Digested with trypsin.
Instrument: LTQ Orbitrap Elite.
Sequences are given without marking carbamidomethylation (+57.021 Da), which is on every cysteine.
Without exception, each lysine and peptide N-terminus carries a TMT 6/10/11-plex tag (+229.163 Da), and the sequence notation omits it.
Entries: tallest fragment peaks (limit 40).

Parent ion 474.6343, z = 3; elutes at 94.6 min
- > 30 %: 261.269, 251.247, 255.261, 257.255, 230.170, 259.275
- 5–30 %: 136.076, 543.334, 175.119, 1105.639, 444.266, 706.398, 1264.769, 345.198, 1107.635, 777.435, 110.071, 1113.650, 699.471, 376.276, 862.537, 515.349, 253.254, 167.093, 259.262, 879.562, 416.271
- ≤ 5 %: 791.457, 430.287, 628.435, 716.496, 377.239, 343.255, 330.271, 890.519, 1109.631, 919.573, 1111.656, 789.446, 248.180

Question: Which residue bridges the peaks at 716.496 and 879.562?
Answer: A gap of 163.066 fits tyrosine (Y), residue mass 163.063.

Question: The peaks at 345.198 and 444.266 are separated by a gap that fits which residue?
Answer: They sit 99.068 apart, and that matches valine (V) (residue mass 99.068).

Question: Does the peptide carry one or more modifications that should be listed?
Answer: No, none.

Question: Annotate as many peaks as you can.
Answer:
ion	m/z
immonium Y	136.076
tag ion	230.170
b1	345.198
y1	376.276
a2	416.271
y2-NH3	430.287
b2	444.266
b3	543.334
y4-NH3	699.471
b4	706.398
y4	716.496
y5-NH3	862.537
y5	879.562

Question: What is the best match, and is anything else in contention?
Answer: DVVYRLAK (firm)

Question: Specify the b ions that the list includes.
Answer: b1, b2, b3 and b4.

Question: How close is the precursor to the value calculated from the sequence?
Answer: Against the calculated m/z of 474.6342, the error is +0.2 ppm.

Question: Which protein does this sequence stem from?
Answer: Uncharacterized protein (MGAL_10B065456, A0A8B6GRE4), residues 240 to 247.

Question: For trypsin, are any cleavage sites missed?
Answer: The sequence shows 1: after R5.